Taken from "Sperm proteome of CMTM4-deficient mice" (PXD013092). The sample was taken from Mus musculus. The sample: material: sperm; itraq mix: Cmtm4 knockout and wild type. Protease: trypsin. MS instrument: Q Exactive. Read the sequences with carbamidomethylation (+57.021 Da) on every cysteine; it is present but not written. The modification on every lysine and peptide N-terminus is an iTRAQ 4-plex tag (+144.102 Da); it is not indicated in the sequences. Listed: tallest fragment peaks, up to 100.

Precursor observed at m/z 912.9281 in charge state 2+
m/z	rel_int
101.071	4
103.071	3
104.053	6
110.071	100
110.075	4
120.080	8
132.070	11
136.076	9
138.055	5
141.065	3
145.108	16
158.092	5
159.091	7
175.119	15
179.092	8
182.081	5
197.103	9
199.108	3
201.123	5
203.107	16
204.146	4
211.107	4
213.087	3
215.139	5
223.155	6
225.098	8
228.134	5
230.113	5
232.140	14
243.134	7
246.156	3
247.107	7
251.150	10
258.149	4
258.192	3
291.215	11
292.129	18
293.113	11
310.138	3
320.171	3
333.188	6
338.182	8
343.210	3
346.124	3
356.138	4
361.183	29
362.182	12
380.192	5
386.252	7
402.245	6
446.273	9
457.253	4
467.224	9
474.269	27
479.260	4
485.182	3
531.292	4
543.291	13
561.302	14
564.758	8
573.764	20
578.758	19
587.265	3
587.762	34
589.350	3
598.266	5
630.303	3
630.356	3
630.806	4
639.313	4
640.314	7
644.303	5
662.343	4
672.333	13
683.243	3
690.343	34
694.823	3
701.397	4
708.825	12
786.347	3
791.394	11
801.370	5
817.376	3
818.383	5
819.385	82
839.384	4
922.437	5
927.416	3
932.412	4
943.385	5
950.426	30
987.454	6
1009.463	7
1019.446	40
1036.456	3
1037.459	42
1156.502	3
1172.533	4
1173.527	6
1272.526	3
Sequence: SELSEEMSHLEVQY
Chance of being right: 99%
Mods: only the fixed ones
Precursor error: +2.6 ppm
Share of listed intensity explained: 74%
Cleavages seen: 13 of 13
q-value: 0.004
Protein: Cation channel sperm-associated protein 2 (Catsper2, A2ARP9)
Protein positions: 347-360
Protein's organism: Mus musculus
Measured neutral mass: 1823.842 Da
Fragment ions:
m/z 110.071: imm H
m/z 819.385: b6
m/z 1037.459: b8
m/z 1019.446: b8-18
m/z 587.762: b9^2+
m/z 690.343: b5
m/z 950.426: b7
m/z 361.183: b2
m/z 474.269: b3
m/z 578.758: b9-18^2+
m/z 292.129: y2-18
m/z 145.108: intact tag
m/z 561.302: b4
m/z 232.140: b1
m/z 543.291: b4-18
m/z 672.333: b5-18
m/z 362.182: internal-HLE-18
m/z 708.825: b11^2+
m/z 293.113: y2-17
m/z 791.394: a6
m/z 251.150: internal-HL
m/z 136.076: imm Y
m/z 446.273: a3
m/z 197.103: internal-SH-28
m/z 467.224: internal-SHLE
m/z 225.098: internal-SH
m/z 338.182: internal-SHL
m/z 243.134: internal-EL
m/z 1009.463: a8
m/z 104.053: imm M
m/z 223.155: internal-HL-28
m/z 333.188: a2
m/z 228.134: internal-VQ
m/z 644.303: b10^2+
m/z 380.192: internal-HLE
m/z 922.437: a7
m/z 801.370: b6-18
m/z 201.123: internal-LS
m/z 182.081: y1
m/z 215.139: internal-EL-28
m/z 204.146: a1
m/z 101.071: imm Q
m/z 356.138: internal-MSH
m/z 479.260: internal-HLEV
m/z 932.412: b7-18
m/z 662.343: a5
m/z 1156.502: b9-18
m/z 310.138: y2
m/z 346.124: internal-SEE
m/z 485.182: internal-EMSH
m/z 320.171: internal-SHL-18